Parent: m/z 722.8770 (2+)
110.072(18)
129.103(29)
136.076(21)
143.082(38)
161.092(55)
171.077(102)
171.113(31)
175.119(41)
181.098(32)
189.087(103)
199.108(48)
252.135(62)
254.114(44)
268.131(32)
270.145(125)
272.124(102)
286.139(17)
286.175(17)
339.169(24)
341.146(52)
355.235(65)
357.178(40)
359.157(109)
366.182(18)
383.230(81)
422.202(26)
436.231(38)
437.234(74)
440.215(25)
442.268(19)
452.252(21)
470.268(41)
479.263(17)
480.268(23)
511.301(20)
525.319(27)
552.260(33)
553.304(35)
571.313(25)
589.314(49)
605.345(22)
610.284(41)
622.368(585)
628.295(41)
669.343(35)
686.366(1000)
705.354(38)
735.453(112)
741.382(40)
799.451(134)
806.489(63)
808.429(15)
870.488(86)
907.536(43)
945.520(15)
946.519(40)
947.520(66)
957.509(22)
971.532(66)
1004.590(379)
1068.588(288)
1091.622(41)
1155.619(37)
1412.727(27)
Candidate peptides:
1) TSTSPTALPPAVM(+15.99)R (99%)
Modified residues: oxidation on M13
Chemical formula: C61H105N17O21S
Theoretical neutral mass: 1443.7392 Da
Intensity explained: 80%
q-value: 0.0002
Protein match: Multifunctional cyclase-dehydratase-3-O-methyl transferase TcmN (tcmN1, A0ABY3YTA2)
Species: Streptomyces rimosus
Ions assigned:
- 175.119: y1
- 589.314: y5
- 686.366: y6
- 799.451: y7
- 870.488: y8
- 971.532: y9
- 1068.588: y10
- 1155.619: y11
- 189.087: b2
- 622.368: y6-CH4SO
- 669.343: y6-NH3
- 735.453: y7-CH4SO
- 806.489: y8-CH4SO
- 907.536: y9-CH4SO
- 1004.590: y10-CH4SO
- 1091.622: y11-CH4SO
- 171.077: b2-H2O
- 272.124: b3-H2O
- 359.157: b4-H2O
- 628.295: b7-H2O
- 741.382: b8-H2O
- 161.092: a2
- 171.113: int AV
- 181.098: int PT-H2O
- 199.108: int PT
- 252.135: int PTA-H2O
- 268.131: int TSP-H2O
- 270.145: int PTA
- 286.139: int TSP
- 286.175: int TAL
- 357.178: int SPTA
- 383.230: int PTAL

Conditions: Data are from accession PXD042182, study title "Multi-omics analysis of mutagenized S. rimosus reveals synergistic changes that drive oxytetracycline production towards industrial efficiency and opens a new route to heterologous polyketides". Sample from Streptomyces rimosus subsp. rimosus. Digestion: trypsin. The spectra were recorded on Q Exactive HF. Fragment peaks have been charge-reduced to 1+ wherever their charge could be determined.